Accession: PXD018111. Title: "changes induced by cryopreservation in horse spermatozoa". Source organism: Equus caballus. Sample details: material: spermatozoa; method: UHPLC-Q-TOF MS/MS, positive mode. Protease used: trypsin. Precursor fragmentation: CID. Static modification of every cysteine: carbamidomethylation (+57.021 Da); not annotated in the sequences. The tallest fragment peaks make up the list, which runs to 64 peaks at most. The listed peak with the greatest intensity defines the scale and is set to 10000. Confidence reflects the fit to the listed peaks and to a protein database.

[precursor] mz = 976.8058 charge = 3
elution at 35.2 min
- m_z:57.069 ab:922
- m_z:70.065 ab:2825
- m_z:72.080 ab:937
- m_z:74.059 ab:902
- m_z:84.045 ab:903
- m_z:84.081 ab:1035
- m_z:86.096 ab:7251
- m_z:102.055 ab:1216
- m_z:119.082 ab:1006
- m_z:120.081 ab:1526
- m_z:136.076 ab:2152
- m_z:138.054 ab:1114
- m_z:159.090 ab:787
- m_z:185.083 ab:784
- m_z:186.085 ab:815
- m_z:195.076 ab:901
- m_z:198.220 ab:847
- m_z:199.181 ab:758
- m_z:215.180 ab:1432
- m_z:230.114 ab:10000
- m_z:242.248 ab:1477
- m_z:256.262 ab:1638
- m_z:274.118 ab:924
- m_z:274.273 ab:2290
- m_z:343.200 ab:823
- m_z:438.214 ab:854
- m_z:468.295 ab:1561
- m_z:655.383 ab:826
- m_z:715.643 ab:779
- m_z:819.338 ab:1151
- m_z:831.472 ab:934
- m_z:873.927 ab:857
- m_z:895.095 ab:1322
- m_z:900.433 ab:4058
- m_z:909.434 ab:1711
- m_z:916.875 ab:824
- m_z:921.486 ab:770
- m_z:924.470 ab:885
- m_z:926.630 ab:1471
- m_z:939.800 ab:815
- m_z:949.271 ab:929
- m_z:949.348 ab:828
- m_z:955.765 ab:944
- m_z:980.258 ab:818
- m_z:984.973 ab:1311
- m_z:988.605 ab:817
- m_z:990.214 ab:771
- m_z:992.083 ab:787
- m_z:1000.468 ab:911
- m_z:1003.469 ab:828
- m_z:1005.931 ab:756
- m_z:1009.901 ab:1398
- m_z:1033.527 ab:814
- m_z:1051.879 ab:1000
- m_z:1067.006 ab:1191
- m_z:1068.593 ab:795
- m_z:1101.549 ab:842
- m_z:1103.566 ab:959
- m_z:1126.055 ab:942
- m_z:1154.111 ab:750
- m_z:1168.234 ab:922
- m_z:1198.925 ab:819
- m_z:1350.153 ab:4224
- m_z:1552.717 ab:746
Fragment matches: y(4) = 468.295, y(16)++ = 873.927, y(17)++ = 909.434, y(24)++ = 1350.153, b(2) = 230.114, y(17)-H2O++ = 900.433, a(1) = 74.059, P immonium = 70.065, V immonium = 72.080, E-H2O immonium = 84.045, L/I immonium = 86.096, E immonium = 102.055, F immonium = 120.081, Y immonium = 136.076, W immonium = 159.090
Ranked matches:
1. TQPEDLIQWAADYFGAMSHGEIPPVR - uncertain
Observed mass: 2927.396 Da